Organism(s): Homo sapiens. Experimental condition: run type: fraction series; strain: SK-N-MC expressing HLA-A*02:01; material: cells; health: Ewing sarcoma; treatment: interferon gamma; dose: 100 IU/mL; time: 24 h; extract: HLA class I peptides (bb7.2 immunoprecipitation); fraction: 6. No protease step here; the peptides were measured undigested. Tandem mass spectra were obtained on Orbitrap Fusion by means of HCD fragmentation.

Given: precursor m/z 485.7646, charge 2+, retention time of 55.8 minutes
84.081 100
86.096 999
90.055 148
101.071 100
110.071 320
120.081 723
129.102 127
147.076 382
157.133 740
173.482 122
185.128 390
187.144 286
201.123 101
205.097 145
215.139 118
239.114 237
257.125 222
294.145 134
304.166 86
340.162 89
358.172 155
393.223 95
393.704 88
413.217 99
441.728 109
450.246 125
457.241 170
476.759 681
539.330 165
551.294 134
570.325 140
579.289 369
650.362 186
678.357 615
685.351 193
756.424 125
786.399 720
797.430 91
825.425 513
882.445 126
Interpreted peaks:
| m/z | ion |
|---|---|
| 257.125 | y2 |
| 358.172 | y3 |
| 457.241 | y4 |
| 570.325 | y5 |
| 685.351 | y6 |
| 786.399 | y7 |
| 393.704 | y7++ |
| 450.246 | y8++ |
| 185.128 | b2 |
| 239.114 | y2-H2O |
| 340.162 | y3-H2O |
| 157.133 | a2 |
| 476.759 | precursor-H2O++ |
| 187.144 | int(LT-CO) |
| 201.123 | int(VT) |
| 215.139 | int(LT) |
| 86.096 | L/I immonium |
| 110.071 | H immonium |
Best candidate: ALTDIVTHT (firm, 99%)
Modified residues: none
Elemental formula: C42H71N11O15
Monoisotopic mass: 969.5131 Da
Matched intensity: 55%
Bonds covered: 7 of 8
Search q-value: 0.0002
Order not fixed by the main ion series: H8-T9